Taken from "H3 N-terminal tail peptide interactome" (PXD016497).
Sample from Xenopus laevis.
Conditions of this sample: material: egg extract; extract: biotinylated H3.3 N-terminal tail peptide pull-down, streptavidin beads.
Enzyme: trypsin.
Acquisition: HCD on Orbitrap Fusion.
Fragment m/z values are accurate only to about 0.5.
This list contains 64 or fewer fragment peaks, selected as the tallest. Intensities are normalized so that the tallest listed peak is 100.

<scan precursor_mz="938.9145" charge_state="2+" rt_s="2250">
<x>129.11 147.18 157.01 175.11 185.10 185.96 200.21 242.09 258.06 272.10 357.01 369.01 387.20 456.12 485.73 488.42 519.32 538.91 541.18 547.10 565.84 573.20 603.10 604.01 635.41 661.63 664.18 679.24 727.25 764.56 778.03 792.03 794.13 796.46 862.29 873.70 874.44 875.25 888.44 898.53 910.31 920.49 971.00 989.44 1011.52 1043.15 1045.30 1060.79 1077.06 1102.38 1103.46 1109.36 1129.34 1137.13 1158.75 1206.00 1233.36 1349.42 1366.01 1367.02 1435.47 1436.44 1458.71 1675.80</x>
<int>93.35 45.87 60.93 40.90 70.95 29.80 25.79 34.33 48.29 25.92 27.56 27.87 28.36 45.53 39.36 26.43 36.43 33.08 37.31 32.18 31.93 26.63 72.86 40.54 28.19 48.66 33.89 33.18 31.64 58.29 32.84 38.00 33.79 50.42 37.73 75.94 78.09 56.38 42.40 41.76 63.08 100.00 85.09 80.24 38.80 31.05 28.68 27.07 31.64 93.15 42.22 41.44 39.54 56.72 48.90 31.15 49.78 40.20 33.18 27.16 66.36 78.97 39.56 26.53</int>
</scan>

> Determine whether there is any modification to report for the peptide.
No reportable modification.

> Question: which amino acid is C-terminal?
Arginine, i.e. R.

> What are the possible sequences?
AIEQSDMLQEEDESPR - 99%

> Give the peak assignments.
157.01 → a2 or y1-H2O
175.11 → y1
185.10 → b2
272.10 → y2
488.42 → y4
603.10 → y5
888.44 → b8
989.44 → y8
1102.38 → y9
1103.46 → y9 13C
1233.36 → y10
1435.47 → y12

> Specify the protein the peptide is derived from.
AP complex subunit sigma (Ap1s1, Q7ZX91), residues 154 to 169; number of other genes with the same peptide: 2.

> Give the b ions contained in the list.
b2 and b8.

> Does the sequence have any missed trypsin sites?
Zero.

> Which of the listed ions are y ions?
y1, y2, y4, y5, y8, y9, y10 and y12.